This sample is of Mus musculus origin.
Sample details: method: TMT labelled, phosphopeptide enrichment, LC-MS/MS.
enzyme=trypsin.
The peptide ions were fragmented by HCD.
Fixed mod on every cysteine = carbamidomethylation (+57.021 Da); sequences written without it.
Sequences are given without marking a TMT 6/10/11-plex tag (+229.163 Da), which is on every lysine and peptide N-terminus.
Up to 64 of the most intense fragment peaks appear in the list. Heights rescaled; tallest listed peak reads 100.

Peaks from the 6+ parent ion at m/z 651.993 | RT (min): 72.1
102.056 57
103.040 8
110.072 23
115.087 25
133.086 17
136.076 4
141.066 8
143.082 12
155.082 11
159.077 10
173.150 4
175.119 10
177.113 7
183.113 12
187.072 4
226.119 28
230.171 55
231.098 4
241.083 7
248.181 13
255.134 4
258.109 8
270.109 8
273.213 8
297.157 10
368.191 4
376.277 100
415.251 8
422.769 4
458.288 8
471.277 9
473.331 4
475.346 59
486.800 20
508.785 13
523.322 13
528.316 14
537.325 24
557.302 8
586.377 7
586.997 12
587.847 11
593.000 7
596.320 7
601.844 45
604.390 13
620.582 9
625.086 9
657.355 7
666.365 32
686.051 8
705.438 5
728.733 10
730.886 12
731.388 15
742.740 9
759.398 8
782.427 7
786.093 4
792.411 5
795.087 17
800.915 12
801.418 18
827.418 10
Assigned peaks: y1 = 376.28, y2 = 475.35, y3 = 604.39, y4 = 705.44, b4++ = 422.77, b5++ = 458.29, b6++ = 486.80, b7++ = 537.33, b8++ = 601.84, b9++ = 666.37, b10++ = 730.89, b11++ = 759.40, y3-H2O = 586.38, b7-H2O++ = 528.32, b9-H2O++ = 657.36, b12-H3PO4++ = 800.92, internal AA-CO = 115.09, internal GT-H2O = 141.07, internal AA = 143.08, internal GT = 159.08, internal EG = 187.07, internal PQ = 226.12, internal TE = 231.10, internal AEG = 258.11, internal PQA = 297.16, internal PQAA = 368.19, Imm-E = 102.06, whole tag = 230.17, b10++ M+1 = 731.39, b12-H3PO4++ M+1 = 801.42
Possible peptides:
  KAEGAGTEEEGT(ph)PKES(ph)EPQAAADATEVK - good
Modified residues: phosphorylation on T12 and phosphorylation on S16
Formula: C148[13C]16H270N36[15N]4O64P2
Calculated mass: 3905.8996 Da
Cleavages seen: 12 of 27
Source protein: Brain acid soluble protein 1 (Basp1, Q91XV3)
Protein's organism: Mus musculus